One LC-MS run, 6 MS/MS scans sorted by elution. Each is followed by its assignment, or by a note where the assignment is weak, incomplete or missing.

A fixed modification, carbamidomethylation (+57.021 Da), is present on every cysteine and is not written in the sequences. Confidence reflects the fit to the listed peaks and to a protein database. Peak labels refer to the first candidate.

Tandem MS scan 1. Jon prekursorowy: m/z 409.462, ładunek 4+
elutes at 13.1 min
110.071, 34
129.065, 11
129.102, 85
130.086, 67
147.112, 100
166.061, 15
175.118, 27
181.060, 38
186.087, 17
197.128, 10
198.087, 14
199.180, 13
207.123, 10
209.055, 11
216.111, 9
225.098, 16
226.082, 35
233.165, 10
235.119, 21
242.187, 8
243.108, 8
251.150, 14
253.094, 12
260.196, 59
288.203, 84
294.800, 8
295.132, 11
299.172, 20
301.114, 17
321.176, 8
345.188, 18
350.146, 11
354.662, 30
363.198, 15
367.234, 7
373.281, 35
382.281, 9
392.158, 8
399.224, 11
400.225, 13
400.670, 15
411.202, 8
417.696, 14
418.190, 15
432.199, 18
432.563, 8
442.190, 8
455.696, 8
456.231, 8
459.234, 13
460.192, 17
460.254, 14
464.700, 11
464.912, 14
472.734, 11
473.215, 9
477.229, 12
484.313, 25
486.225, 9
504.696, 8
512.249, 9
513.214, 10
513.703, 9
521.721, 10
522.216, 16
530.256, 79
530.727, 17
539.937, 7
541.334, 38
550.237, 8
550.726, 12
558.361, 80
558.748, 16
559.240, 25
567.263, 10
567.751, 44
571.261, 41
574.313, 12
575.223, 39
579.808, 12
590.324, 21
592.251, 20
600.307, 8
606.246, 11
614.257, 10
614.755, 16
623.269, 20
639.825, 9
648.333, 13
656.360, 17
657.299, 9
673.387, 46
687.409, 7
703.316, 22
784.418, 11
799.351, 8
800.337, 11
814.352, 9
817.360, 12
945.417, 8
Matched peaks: 110.071: immonium H, 129.102: y1-H2O, 130.086: y1-NH3, 147.112: y1, 186.087: internal GQ, 207.123: internal PH-CO, 225.098: b2-H2O, 226.082: b2-NH3, 235.119: internal PH, 242.187: y2-H2O, 243.108: b2, 253.094: internal HD, 260.196: y2, 299.172: internal GQL, 301.114: internal QN(deam)G, 350.146: internal PHD, 373.281: y3, 417.696: b7(2+), 432.563: y11(3+), 460.192: b4-NH3, 464.912: y12(3+), 473.215: b8-NH3(2+), 484.313: y4-NH3, 530.727: b9-NH3(2+), 541.334: y5-NH3, 558.361: y5, 558.748: b10-H2O(2+), 559.240: b10-NH3(2+), 567.751: b10(2+), 575.223: b5-NH3, 579.808: y10(2+), 592.251: b5, 623.269: b11-NH3(2+), 639.825: y11-NH3(2+), 648.333: y11(2+), 656.360: y6-NH3, 673.387: y6, 703.316: b6-NH3, 784.418: y7-NH3, 817.360: b7-NH3, 945.417: b8-NH3
Likeliest peptide: QNPHDKNQN(deam)GQLLK - 0.99

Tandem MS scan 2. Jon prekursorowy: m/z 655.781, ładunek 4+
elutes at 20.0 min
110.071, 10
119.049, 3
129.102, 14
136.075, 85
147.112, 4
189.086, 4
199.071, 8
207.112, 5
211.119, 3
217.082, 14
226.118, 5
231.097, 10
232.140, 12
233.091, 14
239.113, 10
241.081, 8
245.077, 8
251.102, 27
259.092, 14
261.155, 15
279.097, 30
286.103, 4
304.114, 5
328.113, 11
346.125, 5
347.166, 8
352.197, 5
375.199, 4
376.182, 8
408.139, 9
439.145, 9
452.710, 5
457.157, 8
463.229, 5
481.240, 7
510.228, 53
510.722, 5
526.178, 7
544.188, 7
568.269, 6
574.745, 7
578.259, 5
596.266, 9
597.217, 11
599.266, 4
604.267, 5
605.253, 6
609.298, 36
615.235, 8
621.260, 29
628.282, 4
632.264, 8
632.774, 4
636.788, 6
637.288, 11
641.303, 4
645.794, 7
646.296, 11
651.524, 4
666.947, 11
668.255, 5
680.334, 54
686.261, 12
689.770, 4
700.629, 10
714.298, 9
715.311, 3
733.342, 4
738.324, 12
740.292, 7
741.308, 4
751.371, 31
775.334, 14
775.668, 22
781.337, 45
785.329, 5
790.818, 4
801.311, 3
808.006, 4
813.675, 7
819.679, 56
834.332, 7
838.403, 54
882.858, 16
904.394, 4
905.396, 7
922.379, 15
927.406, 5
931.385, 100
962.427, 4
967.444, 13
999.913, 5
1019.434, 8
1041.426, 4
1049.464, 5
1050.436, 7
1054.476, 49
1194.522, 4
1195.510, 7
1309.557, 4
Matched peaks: 110.071: immonium H, 129.102: y1-H2O, 136.075: immonium Y, 147.112: y1, 189.086: internal ST, 199.071: internal TD-H2O, 211.119: internal TH-CO, 217.082: internal TD, 239.113: internal TH, 245.077: internal DE, 251.102: a2, 261.155: y3, 279.097: b2, 352.197: internal ITH, 376.182: y4, 408.139: b3, 481.240: internal EITH, 574.745: y11(2+), 599.266: internal PPSTTD, 605.253: y6, 621.260: y18(3+), 651.524: p-NH3(4+), 666.947: y19(3+), 689.770: y13(2+), 700.629: y20(3+), 733.342: y7, 738.324: y21(3+), 740.292: y14(2+), 781.337: y22(3+), 790.818: y15(2+), 819.679: y23(3+), 834.332: y16(2+), 882.858: y17(2+), 905.396: y9, 922.379: y18-H2O(2+), 931.385: y18(2+), 999.913: y19(2+), 1019.434: y10, 1041.426: y20-H2O(2+), 1050.436: y20(2+)
Likeliest peptide: YDEITHPPSTTDDENGDKNDN(deam)GGK - 0.90; or YDEITHPPSTTDDENGDKN(deam)DNGGK - 0.05
Localization is not certain.

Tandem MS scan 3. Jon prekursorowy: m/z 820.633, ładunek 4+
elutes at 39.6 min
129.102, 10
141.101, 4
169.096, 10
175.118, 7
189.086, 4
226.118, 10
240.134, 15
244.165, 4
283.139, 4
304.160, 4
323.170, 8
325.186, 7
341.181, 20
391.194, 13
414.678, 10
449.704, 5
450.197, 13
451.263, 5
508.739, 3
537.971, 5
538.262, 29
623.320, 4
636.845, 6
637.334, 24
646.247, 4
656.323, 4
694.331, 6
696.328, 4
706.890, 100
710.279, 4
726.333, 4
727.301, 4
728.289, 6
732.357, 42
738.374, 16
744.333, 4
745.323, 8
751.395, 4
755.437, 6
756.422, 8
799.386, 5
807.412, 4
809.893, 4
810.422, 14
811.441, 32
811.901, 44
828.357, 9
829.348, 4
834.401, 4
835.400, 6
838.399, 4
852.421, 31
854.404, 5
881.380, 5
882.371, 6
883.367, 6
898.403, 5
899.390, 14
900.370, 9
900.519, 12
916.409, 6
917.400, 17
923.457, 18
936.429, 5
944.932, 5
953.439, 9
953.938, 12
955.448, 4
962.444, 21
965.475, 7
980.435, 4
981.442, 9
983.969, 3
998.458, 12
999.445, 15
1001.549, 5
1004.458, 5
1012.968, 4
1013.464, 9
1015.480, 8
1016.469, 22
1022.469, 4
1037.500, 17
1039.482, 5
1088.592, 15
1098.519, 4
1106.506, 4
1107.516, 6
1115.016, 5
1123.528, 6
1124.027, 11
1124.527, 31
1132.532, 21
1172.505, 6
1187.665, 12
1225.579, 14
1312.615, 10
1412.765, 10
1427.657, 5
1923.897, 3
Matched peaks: 141.101: internal PA-CO, 169.096: internal PA, 175.118: y1, 189.086: b2, 240.134: internal PAA, 283.139: internal PAN, 304.160: y2, 341.181: internal PAAT, 391.194: y3, 538.262: y4, 637.334: y5, 646.247: b6, 727.301: b7-H2O, 728.289: b7-NH3, 738.374: y6, 745.323: b7, 828.357: b8-H2O, 829.348: b8-NH3, 834.401: y7-H2O, 835.400: y7-NH3, 852.421: y7, 899.390: b9-H2O, 900.370: b9-NH3, 917.400: b9, 923.457: y8, 953.439: y18-H2O(2+), 953.938: y18-NH3(2+), 962.444: y18(2+), 998.458: b10-H2O, 999.445: b10-NH3, 1004.458: y19-NH3(2+), 1012.968: y19(2+), 1013.464: y19(2+)+i, 1016.469: b10, 1037.500: y9, 1039.482: y20-H2O(2+), 1106.506: y10-H2O, 1107.516: y10-NH3, 1123.528: y22-H2O(2+), 1124.027: y22-NH3(2+), 1124.527: y10, 1132.532: y22(2+), 1225.579: y11, 1312.615: y12, 1923.897: y18
Likeliest peptide: TSNNN(deam)NVTAVPAATPANTNNSTSNANTVFSER - 0.30; or TSNN(deam)NNVTAVPAATPANTNNSTSNANTVFSER - 0.25; or TSN(deam)NNNVTAVPAATPANTNNSTSNANTVFSER - 0.25; or TSNNNN(deam)VTAVPAATPANTNNSTSNANTVFSER - 0.20
Localization is not certain.

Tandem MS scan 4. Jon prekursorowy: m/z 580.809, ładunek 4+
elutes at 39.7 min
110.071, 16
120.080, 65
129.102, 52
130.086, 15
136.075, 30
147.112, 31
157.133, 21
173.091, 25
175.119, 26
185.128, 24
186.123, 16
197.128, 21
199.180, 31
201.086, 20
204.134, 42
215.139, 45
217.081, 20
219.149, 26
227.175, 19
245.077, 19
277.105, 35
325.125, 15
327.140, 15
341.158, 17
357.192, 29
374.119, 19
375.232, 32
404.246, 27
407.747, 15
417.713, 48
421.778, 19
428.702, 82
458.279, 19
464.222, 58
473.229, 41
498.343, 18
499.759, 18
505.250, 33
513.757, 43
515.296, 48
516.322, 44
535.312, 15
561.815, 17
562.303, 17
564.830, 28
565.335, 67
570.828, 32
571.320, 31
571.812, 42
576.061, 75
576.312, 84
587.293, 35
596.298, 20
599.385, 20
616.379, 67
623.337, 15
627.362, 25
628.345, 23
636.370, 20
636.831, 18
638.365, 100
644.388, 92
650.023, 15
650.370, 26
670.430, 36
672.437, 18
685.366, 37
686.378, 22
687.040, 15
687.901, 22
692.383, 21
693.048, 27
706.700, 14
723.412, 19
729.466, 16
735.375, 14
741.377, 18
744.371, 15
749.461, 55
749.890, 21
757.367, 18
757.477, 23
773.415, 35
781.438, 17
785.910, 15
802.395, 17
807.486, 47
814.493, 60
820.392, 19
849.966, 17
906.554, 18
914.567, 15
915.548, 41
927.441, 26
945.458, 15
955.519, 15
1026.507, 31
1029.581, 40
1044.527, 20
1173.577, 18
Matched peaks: 110.071: immonium H, 120.080: immonium F, 129.102: y1-H2O, 130.086: y1-NH3, 147.112: y1, 215.139: a2, 407.747: y7(2+), 428.702: b7-H2O(2+), 458.279: y8(2+), 464.222: b8-H2O(2+), 473.229: b8(2+), 513.757: b9-H2O(2+), 515.296: y9(2+), 516.322: y4, 564.830: y10(2+), 565.335: y10(2+)+i, 576.061: p-H2O(4+), 576.312: p-NH3(4+), 587.293: b10-H2O(2+), 596.298: b10(2+), 627.362: y5-NH3, 636.831: b11-H2O(2+), 638.365: y11(2+), 644.388: y5, 650.023: y17(3+), 687.901: y12(2+), 693.048: y18(3+), 723.412: y13(2+), 741.377: b6-H2O, 744.371: b13-H2O(2+), 757.477: y6, 814.493: y7, 915.548: y8, 927.441: b8-H2O, 945.458: b8, 1026.507: b9-H2O, 1029.581: y9, 1044.527: b9, 1173.577: b10-H2O
Likeliest peptide: ELEHLHDAVFVNTGLQNVRK with an M+1 precursor - 0.99

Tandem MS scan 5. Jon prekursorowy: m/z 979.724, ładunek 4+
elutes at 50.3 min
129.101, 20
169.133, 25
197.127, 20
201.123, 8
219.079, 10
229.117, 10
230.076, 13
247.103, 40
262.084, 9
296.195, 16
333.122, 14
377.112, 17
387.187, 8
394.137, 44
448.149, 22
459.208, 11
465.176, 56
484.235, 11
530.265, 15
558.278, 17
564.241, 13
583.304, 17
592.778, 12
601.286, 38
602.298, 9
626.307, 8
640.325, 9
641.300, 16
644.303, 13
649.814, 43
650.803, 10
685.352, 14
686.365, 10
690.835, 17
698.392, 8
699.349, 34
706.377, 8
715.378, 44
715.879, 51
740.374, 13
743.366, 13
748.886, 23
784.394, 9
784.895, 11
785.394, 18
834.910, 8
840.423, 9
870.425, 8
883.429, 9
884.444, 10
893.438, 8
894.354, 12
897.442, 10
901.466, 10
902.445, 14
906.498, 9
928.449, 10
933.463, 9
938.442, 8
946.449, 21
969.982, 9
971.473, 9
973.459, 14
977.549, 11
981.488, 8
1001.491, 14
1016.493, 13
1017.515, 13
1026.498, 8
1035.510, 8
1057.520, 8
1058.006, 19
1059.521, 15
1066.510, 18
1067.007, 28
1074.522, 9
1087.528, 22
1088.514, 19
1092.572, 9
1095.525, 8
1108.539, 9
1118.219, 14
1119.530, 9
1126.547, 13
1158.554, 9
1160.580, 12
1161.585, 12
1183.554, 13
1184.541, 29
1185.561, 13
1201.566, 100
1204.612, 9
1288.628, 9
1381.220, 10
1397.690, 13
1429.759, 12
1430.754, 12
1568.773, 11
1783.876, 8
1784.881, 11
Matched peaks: 169.133: internal PV-CO, 197.127: internal PV, 201.123: a2, 219.079: internal AM(ox), 229.117: b2, 230.076: y2-NH3, 247.103: y2, 262.084: internal M(ox)N, 296.195: internal PVV, 333.122: internal AM(ox)N, 377.112: y3-NH3, 387.187: internal VATD, 394.137: y3, 448.149: y4-NH3, 459.208: b4, 465.176: y4, 558.278: b5, 564.241: y5, 583.304: internal PVVATD, 592.778: b11-NH3(2+), 601.286: b11(2+), 641.300: b12-NH3(2+), 649.814: b12(2+), 686.365: b6, 690.835: b13-NH3(2+), 699.349: b13(2+), 740.374: b14-NH3(2+), 748.886: b14(2+), 784.394: b15(2+), 784.895: b15(2+)+i, 785.394: b15(2+)+2i, 834.910: b16(2+), 883.429: b17-H2O(2+), 884.444: b8-H2O, 894.354: y8, 902.445: b8, 981.488: b19-H2O(2+), 1016.493: b9, 1017.515: b20-NH3(2+), 1057.520: y20-H2O(2+), 1058.006: y20-NH3(2+), 1066.510: y20(2+), 1067.007: y20(2+)+i, 1087.528: b10, 1183.554: b11-H2O, 1184.541: b11-NH3, 1201.566: b11, 1288.628: b25(2+), 1397.690: b13, 1783.876: b17, 1784.881: b17+i
Likeliest peptide: LDTEVKN(deam)TNANPVVATDPVAAKPDNLANFSNEVAM(ox)NN with an M+1 precursor - 0.70; or LDTEVKN(deam)TNANPVVATDPVAAKPDNLAN(deam)FSNEVAM(ox)NN - 0.10; or LDTEVKN(deam)TNANPVVATDPVAAKPDN(deam)LANFSNEVAM(ox)NN - 0.05

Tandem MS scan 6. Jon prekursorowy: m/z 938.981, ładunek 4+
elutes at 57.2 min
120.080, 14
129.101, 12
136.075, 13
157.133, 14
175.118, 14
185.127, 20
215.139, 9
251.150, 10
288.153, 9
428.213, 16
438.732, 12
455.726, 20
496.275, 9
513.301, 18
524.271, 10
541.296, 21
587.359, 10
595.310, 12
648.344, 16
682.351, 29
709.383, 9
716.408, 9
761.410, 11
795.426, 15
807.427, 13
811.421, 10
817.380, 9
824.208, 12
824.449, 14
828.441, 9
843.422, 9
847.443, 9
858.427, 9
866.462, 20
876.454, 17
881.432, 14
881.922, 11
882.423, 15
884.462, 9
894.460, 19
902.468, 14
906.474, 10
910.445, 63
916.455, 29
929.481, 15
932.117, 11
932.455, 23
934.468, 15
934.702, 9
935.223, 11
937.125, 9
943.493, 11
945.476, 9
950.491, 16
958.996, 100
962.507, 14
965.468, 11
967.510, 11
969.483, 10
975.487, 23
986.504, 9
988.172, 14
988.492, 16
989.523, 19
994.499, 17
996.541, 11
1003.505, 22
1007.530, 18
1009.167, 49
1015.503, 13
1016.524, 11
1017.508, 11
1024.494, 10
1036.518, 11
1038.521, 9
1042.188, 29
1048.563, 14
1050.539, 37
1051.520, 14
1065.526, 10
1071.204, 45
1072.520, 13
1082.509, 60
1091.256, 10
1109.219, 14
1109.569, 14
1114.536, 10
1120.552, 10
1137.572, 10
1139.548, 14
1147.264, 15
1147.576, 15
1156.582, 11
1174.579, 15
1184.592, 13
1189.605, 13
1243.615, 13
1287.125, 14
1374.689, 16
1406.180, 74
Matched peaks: 120.080: immonium F, 157.133: a2, 175.118: y1, 185.127: b2, 288.153: internal SVT, 428.213: b4, 513.301: a5, 524.271: b5-NH3, 541.296: b5, 587.359: y5, 709.383: b7-H2O, 716.408: y6, 811.421: b8-NH3, 828.441: b8, 934.468: p-NH3(4+), 965.468: y16(2+), 975.487: y26(3+), 989.523: y8, 1009.167: y27(3+), 1042.188: y28(3+), 1071.204: y29(3+), 1082.509: y18(2+), 1174.579: y20(2+), 1406.180: y25(2+)
Likeliest peptide: LAENLSVTLPAASHAIPHLTTSEM(ox)DFCIELGNKR with an M+1 precursor - 0.90

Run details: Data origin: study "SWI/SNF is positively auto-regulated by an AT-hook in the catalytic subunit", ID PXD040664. Organism: Saccharomyces cerevisiae. Experimental condition: material: purified SWI/SNF complex bound to nucleosomes; treatment: BS3 crosslinking; dose: 115 uM BS3; time: 2 h crosslinking. Cleavage enzyme: trypsin. Tandem mass spectra were obtained on LTQ Orbitrap Elite by means of HCD fragmentation.